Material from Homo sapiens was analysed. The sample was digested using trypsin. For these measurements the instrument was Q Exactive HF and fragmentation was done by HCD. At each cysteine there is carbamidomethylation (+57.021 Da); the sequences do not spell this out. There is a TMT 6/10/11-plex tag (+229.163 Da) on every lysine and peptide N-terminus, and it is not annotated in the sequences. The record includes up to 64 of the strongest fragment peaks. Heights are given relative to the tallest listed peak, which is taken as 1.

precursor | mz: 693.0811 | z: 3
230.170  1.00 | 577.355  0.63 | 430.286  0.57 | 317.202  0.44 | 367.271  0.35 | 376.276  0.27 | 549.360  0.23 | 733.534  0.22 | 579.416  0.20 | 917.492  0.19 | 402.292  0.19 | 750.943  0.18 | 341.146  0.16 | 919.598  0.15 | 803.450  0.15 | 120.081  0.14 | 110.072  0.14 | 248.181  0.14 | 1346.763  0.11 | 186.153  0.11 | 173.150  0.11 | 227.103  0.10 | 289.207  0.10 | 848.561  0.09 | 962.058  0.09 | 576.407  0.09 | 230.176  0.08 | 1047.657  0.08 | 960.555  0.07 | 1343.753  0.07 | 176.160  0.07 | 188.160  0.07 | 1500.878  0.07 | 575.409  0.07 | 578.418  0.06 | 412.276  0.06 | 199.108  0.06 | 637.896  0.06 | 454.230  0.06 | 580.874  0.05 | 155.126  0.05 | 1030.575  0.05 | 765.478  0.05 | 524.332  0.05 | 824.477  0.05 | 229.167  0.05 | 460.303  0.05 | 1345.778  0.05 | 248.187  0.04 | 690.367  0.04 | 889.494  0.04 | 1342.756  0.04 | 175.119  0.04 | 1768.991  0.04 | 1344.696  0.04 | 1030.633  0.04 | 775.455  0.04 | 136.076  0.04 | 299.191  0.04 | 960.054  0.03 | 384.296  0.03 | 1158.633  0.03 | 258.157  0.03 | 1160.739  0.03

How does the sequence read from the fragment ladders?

The precursor is at m/z 693.0811, its charge is 3+, and its neutral mass is 2076.221 Da.

In the y series, reading runs from the C-terminus and begins at water plus a proton (19.018):
y1 376.276: +357.258 = K(+229.16)
y2 733.534: +357.258 = K(+229.16)
y3 848.561: +115.027 = D
y4 919.598: +71.037 = A
y5 1047.657: +128.059 = Q
y6 1160.739: +113.082 = L/I
y? 1500.878: +340.139 = a stretch that the mass alone does not identify
Subtracting the last y ion from MH+: 576.35 = a stretch that the mass alone does not identify

b-ion series, N-terminus onward, starting at 1.007 (a proton):
b1 317.202: +316.195 = S with the terminal +229.16
b2 430.286: +113.084 = L/I
b3 577.355: +147.069 = F
b5 803.450: +226.095 = perhaps E + P (order unknown)
b6 917.492: +114.042 = N
b7 1030.575: +113.083 = L/I
b8 1158.633: +128.058 = Q
b? 1344.696: +186.063 = perhaps W, or A + D, or E + G (order unknown)
Difference between MH+ less water and the last b ion: 714.52 = maybe K(+229.16) + K(+229.16)

These singly charged ions give only part of the sequence: SLF[226.095]NLQADKK. Mass does not tell L from I, so L stands for either.

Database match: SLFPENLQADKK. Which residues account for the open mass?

- PE: calculated 226.095, observed 226.095
The peptide's calculated mass is 2076.219 Da.

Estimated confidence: 99%
Matched peaks: 120.081 imm(F) | 199.108 internal PE-CO | 227.103 internal PE | 230.170 tag ion | 289.207 a1 | 317.202 b1 | 341.146 internal PEN | 367.271 y2 2+ | 376.276 y1 | 402.292 a2 | 412.276 b2-H2O | 430.286 b2 | 454.230 internal PENL | 460.303 y4 2+ | 524.332 y5 2+ | 549.360 a3 | 577.355 b3 | 580.874 y6 2+ | 637.896 y7 2+ | 733.534 y2 | 750.943 y9 2+ | 775.455 a5 | 803.450 b5 | 824.477 y10 2+ | 848.561 y3 | 889.494 a6 | 917.492 b6 | 919.598 y4 | 1030.575 b7 | 1030.633 y5-NH3 | 1047.657 y5 | 1158.633 b8 | 1160.739 y6 | 1344.696 b10 | 1500.878 y9